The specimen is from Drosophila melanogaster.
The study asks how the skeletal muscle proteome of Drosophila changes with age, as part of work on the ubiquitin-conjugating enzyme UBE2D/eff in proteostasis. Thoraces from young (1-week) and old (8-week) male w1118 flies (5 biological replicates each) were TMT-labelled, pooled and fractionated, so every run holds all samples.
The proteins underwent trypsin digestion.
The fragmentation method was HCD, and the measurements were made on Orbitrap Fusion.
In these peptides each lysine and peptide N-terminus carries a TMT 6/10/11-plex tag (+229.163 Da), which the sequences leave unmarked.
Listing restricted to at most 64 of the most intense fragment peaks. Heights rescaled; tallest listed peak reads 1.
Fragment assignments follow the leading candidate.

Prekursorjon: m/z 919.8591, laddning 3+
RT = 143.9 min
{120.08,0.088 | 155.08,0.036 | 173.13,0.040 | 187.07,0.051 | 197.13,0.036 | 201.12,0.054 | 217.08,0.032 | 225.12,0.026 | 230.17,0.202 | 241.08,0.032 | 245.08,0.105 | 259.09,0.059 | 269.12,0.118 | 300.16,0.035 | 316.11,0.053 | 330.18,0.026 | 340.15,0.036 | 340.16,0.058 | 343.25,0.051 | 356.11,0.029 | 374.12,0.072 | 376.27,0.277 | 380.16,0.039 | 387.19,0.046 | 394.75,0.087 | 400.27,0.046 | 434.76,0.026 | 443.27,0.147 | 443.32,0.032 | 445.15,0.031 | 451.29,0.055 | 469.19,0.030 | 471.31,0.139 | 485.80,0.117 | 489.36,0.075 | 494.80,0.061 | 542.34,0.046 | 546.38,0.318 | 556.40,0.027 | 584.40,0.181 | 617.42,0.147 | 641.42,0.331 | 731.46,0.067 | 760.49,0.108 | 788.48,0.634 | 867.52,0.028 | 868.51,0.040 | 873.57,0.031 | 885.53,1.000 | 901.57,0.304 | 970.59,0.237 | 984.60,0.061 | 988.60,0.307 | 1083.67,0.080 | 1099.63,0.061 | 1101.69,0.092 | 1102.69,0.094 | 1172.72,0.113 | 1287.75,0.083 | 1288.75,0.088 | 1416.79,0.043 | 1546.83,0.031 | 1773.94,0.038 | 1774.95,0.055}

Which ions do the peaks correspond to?
imm. F (120.08) | PG internal (155.08) | LS-CO internal (173.13) | AD internal (187.07) | VP internal (197.13) | LS internal (201.12) | DE-CO internal (217.08) | whole tag (230.17) | EE-H2O internal (241.08) | DE internal (245.08) | EE internal (259.09) | PGN internal (269.12) | LAD internal (300.16) | ADE internal (316.11) | PGNA internal (340.16) | b1 (343.25) | DEE-H2O internal (356.11) | DEE internal (374.12) | y1 (376.27) | SLAD internal (387.19) | y6^2 (394.75) | b2 (400.27) | y7-NH3^2 (434.76) | y7^2 (443.27) | a3 (443.32) | ADEE internal (445.15) | b3 (471.31) | y2 (489.36) | y3 (546.38) | a4 (556.40) | b4 (584.40) | y4 (617.42) | b5 (641.42) | y5 (731.46) | a6 (760.49) | b6 (788.48) | y7-NH3 (868.51) | a7 (873.57) | y7 (885.53) | b7 (901.57) | b8-H2O (970.59) | y8 (984.60) | b8 (988.60) | b9-H2O (1083.67) | y9 (1099.63) | b9 (1101.69) | b9 isotope (1102.69) | b10 (1172.72) | b11 (1287.75) | b11 isotope (1288.75) | b12 (1416.79) | b15 (1773.94) | b15 isotope (1774.95)

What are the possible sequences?
LGALGFLSLADEELDVPGNAGLK (90%)

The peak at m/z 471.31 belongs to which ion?
m/z 471.31 corresponds to b3, i.e. the first 3 residues (LGA), charge 1+.